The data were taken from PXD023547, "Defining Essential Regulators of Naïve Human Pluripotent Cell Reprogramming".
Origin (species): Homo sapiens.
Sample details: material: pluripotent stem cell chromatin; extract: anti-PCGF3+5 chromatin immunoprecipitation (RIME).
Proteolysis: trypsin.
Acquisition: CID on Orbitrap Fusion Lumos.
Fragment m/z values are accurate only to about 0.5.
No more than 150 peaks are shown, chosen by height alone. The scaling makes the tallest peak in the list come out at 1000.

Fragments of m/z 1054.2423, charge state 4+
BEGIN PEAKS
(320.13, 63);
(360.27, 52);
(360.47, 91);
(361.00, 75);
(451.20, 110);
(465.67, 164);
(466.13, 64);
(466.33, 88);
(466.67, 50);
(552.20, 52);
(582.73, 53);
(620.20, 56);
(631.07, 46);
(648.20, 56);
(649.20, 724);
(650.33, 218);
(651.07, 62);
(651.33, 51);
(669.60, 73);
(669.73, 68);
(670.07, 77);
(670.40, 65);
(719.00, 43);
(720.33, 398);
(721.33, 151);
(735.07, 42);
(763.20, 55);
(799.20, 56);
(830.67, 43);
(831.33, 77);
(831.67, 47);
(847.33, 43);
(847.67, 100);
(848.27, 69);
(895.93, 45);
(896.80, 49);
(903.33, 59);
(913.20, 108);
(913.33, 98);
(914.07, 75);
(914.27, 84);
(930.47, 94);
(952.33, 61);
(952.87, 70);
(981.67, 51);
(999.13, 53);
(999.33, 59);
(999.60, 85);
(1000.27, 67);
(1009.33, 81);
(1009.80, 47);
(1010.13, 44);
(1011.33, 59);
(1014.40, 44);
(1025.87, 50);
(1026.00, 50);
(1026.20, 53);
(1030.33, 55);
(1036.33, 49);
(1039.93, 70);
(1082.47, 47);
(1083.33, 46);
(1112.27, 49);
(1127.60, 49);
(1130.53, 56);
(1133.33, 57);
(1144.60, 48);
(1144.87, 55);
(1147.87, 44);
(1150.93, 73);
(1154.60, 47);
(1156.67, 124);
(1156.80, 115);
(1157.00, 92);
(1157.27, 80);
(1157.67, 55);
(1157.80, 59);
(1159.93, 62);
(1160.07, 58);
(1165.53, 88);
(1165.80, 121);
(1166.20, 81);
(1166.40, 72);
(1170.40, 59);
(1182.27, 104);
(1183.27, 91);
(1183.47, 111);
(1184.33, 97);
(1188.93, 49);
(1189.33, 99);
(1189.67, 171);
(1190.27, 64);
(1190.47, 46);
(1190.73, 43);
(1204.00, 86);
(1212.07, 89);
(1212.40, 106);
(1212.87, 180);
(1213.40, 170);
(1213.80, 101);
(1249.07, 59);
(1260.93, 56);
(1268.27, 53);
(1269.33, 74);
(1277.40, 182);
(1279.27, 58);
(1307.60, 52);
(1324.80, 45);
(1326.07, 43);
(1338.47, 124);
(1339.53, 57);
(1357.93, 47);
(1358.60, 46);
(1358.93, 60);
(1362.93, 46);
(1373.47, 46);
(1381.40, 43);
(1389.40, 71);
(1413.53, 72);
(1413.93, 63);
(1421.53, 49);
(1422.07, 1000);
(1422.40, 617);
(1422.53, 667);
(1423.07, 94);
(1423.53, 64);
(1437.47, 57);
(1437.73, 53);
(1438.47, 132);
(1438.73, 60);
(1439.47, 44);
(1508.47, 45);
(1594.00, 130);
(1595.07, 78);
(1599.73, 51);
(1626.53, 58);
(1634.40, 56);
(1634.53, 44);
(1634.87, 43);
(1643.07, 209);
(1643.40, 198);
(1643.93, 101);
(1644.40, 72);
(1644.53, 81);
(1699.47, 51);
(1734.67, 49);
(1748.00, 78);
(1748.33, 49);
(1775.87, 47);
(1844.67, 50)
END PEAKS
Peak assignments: {"649.20": "y3", "720.33": "y4", "650.33": "y3 M+1", "1277.40": "b20^2", "1212.87": "b19^2", "465.67": "y6^2", "721.33": "y4 M+1", "1438.47": "y22^2", "1338.47": "b10", "451.20": "y1", "913.20": "b5", "1182.27": "b8", "930.47": "y6", "1183.27": "b8 M+1", "360.47": "y4^2", "1009.33": "y15^2", "1339.53": "b10 M+1", "1437.47": "b11", "799.20": "b4", "552.20": "y2"}
Peptide call: [TMTpro]-YMAENPTAGVVQEEEEDNLEYDS[Phospho]DGNPIAPTK[TMTpro]
P(correct): 85%
Chemical formula: C165[13C]14H276N39[15N]4O69PS; Monoisotopic mass: 4212.9219 Da; Mass error: +4.3 ppm; Share of listed intensity explained: 23%; Protein's organism: Homo sapiens